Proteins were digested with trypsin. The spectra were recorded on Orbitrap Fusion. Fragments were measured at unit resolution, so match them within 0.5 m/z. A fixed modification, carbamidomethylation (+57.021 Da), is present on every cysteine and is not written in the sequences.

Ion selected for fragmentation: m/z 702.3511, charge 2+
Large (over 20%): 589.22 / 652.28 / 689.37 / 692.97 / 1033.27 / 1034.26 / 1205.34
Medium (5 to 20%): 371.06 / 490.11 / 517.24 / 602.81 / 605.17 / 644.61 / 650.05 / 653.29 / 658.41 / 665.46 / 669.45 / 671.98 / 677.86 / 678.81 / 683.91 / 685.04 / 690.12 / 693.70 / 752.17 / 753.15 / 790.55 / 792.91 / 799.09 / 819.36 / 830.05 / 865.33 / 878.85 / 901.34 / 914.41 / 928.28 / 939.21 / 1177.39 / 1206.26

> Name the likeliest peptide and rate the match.
VVGDPALFDEWR - near certain

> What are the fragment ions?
[(1033.27, "y8"), (1034.26, "y8 iso1"), (652.28, "b7"), (1205.34, "y10"), (1206.26, "y10 iso1"), (517.24, "y8++"), (371.06, "b4"), (752.17, "y5"), (914.41, "b9"), (865.33, "y6"), (605.17, "y4"), (653.29, "b7 iso1"), (490.11, "y3")]

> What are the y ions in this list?
y3, y4, y5, y6, y8 and y10.

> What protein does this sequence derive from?
Aspartate aminotransferase (KP509_20G012700, A0A8T2SEZ2), residues 356 to 367.

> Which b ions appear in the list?
b4, b7 and b9.